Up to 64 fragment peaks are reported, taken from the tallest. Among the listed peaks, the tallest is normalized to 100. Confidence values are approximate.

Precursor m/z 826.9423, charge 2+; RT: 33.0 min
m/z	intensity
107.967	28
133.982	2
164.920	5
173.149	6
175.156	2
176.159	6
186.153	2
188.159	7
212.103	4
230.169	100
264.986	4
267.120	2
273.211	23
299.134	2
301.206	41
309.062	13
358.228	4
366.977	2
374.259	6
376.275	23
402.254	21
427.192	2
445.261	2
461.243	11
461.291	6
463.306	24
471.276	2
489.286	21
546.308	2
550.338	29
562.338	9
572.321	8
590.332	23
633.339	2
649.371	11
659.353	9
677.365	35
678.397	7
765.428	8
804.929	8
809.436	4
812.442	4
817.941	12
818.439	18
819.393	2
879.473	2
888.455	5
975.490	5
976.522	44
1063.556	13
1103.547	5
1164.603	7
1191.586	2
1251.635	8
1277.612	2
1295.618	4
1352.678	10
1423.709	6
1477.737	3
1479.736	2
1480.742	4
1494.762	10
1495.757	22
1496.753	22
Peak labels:
y1: 376.275
y2: 463.306
y3: 550.338
y4: 678.397
y5: 765.428
y6: 879.473
y7: 976.522
y8: 1063.556
y9: 1164.603
y10: 1251.635
y11: 1352.678
b1: 301.206
b2: 402.254
b3: 489.286
b4: 590.332
b5: 677.365
b7: 888.455
b8: 975.490
b9: 1103.547
b11: 1277.612
b3-H2O: 471.276
b4-H2O: 572.321
b5-H2O: 659.353
a1: 273.211
a2: 374.259
a3: 461.291
a4: 562.338
a5: 649.371
precursor-H2O 2+: 817.941
internal PN: 212.103
internal SPN: 299.134
internal PNSQ: 427.192
cleaved tag: 230.169
precursor-H2O 2+ M+1: 818.439
Plausible peptides:
  (+229.16)-ATSTSPNSQSSK(+229.16) 99%
Modifications: a TMT 6/10/11-plex tag on the N-terminus and a TMT 6/10/11-plex tag on K12
Calculated monoisotopic mass: 1651.8783 Da
Precursor mass error: -5.0 ppm
Cleavages seen: 11 of 11
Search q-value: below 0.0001
Source protein: Protein PRRC2C (Prrc2c, Q3TLH4)
Location: 2642-2653
Species: Mus musculus
Neutral mass: 1651.870 Da
Stretches of unproven order: none

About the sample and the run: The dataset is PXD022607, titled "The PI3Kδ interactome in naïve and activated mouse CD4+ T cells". Derived from Mus musculus. Sample conditions: material: CD4+ T cell blasts; extract: streptavidin affinity purification; mixed: p110δ-AviTag vs control pull-down, unstimulated vs TCR-stimulated. Digested with trypsin. Setup: Q Exactive Plus, HCD.